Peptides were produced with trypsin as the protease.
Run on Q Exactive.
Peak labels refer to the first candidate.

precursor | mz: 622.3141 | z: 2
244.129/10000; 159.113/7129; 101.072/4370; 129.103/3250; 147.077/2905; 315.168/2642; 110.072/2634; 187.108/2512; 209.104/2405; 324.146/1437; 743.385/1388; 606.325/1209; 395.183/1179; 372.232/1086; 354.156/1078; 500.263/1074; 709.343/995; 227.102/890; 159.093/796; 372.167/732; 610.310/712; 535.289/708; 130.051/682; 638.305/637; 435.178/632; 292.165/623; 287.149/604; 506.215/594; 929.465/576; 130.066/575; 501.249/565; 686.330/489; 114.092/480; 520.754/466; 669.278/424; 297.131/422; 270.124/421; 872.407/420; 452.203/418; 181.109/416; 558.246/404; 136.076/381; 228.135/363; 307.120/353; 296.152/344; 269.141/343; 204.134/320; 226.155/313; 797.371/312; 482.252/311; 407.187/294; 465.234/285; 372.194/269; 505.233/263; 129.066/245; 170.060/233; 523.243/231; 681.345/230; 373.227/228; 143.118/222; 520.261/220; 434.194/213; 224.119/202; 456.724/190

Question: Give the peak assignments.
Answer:
- 101.072: immonium Q
- 110.072: immonium H
- 129.066: y1-H2O
- 130.051: y1-NH3
- 136.076: immonium Y
- 147.077: y1
- 159.093: immonium W
- 159.113: a2
- 181.109: internal HA-CO
- 187.108: b2
- 209.104: internal HA
- 226.155: internal KP
- 227.102: y2-NH3
- 228.135: internal VQ
- 244.129: y2
- 292.165: internal YK
- 296.152: internal WH-CO
- 315.168: b3
- 324.146: internal WH
- 372.167: internal HAY
- 372.194: y6²⁺
- 395.183: internal WHA
- 452.203: internal QWH
- 456.724: y7-NH3²⁺
- 465.234: y7²⁺
- 500.263: internal HAYK
- 501.249: b4
- 520.754: y8-NH3²⁺
- 523.243: internal QWHA
- 535.289: y4
- 558.246: internal WHAY
- 606.325: y5
- 610.310: a5
- 638.305: b5
- 681.345: a6
- 709.343: b6
- 743.385: y6
- 872.407: b7
- 929.465: y7

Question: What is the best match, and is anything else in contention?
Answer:
1. SVQWHAYKPQ: firm

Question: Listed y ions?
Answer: y1, y2, y4, y5, y6 and y7.

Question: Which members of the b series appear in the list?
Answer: b2, b3, b4, b5, b6 and b7.

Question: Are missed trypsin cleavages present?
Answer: Count: 0.